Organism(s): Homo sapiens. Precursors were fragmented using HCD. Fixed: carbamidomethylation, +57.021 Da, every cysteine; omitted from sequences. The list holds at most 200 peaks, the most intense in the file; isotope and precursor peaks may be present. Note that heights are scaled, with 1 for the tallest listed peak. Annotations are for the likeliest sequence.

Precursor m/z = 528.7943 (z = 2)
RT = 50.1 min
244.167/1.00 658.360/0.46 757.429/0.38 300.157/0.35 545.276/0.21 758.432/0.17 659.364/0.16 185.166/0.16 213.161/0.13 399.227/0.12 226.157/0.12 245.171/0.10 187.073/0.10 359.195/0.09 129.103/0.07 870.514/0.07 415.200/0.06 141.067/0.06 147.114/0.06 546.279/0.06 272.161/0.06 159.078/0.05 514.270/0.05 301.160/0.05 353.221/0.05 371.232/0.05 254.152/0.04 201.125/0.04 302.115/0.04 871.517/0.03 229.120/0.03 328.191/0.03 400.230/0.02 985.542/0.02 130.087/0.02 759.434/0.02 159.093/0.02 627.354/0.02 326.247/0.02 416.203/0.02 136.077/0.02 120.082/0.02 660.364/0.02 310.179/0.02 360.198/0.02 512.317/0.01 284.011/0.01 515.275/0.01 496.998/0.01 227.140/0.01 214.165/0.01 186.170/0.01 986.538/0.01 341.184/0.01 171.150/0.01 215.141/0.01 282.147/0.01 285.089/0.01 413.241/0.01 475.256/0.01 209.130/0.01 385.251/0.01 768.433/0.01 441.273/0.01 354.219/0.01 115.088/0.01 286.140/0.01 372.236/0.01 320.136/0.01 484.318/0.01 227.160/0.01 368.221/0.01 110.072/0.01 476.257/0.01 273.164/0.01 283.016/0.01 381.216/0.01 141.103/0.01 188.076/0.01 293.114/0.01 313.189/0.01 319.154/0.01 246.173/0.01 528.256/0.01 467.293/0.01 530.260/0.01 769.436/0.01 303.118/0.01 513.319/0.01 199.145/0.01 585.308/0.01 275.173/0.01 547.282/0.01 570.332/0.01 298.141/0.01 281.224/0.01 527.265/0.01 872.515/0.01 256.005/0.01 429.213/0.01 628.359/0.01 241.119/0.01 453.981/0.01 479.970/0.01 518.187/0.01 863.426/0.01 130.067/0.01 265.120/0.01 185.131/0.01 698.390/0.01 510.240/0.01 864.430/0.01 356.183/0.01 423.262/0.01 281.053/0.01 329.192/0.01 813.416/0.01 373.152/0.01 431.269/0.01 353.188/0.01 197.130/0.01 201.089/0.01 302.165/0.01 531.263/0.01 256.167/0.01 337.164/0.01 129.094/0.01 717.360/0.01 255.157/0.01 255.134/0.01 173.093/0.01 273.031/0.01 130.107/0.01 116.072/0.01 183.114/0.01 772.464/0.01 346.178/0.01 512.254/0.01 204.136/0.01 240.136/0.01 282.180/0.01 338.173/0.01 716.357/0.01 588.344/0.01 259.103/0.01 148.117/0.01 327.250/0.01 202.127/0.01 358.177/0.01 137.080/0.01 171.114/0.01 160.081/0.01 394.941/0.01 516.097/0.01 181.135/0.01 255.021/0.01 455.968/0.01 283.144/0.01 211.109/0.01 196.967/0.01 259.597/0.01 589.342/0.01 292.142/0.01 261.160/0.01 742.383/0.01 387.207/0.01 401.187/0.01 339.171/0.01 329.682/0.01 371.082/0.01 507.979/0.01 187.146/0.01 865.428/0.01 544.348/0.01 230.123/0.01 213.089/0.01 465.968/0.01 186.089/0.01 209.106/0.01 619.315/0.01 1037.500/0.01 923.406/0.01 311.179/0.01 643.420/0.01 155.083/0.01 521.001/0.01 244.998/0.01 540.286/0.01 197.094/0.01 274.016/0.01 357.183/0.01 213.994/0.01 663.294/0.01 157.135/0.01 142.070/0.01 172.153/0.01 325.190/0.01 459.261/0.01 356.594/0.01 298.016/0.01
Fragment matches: y2 244.167, y5 658.360, y6 757.429, b3 300.157, y4 545.276, y6 iso1 758.432, y5 iso1 659.364, internal-IV-CO 185.166, internal-IV 213.161, b4 399.227, y2-H2O 226.157, y2 iso1 245.171, b2 187.073, y3 359.195, y1-H2O 129.103, y7 870.514, internal-IWD 415.200, y1 147.114, y4 iso1 546.279, a3 272.161, a2 159.078, internal-VIWD 514.270, b3 iso1 301.160, a4 371.232, internal-DI-CO 201.125, internal-WD 302.115, y7 iso1 871.517, internal-DI 229.120, internal-DIV 328.191, b4 iso1 400.230, y8 985.542, y1-NH3 130.087, y6 iso2 759.434, W immonium 159.093, internal-IVI 326.247, internal-IWD iso1 416.203, y5 iso2 660.364, y3 iso1 360.198, internal-VIWD iso1 515.275, y2-NH3 227.140, internal-IV iso1 214.165, internal-IV-CO iso1 186.170, y8 iso1 986.538, y3-H2O 341.184, b3-H2O 282.147, internal-DIVI 441.273, a4 iso1 372.236, y2-H2O iso1 227.160, a3 iso1 273.164, b4-H2O 381.216, b2 iso1 188.076, y2 iso2 246.173, internal-WD iso1 303.118, y4 iso2 547.282, y4-H2O 527.265, y7 iso2 872.515, b6 698.390, internal-DIV iso1 329.192, b7 813.416, b3 iso2 302.165, y1-H2O iso1 130.107, internal-IWDP 512.254, y1 iso1 148.117, internal-IVI iso1 327.250, internal-DI-CO iso1 202.127, a2 iso1 160.081, y5++ 329.682, internal-DI iso1 230.123, internal-DP 213.089
What it could be:
1. ADIVIWDPK - 99%
PTMs: none
Chemical formula: C50H77N11O14
Calculated monoisotopic mass: 1055.5651 Da
Matched intensity: 87%
Backbone bonds with an ion: 8 of 8
Precursor neutral mass: 1055.574 Da
Stretches of unproven order: none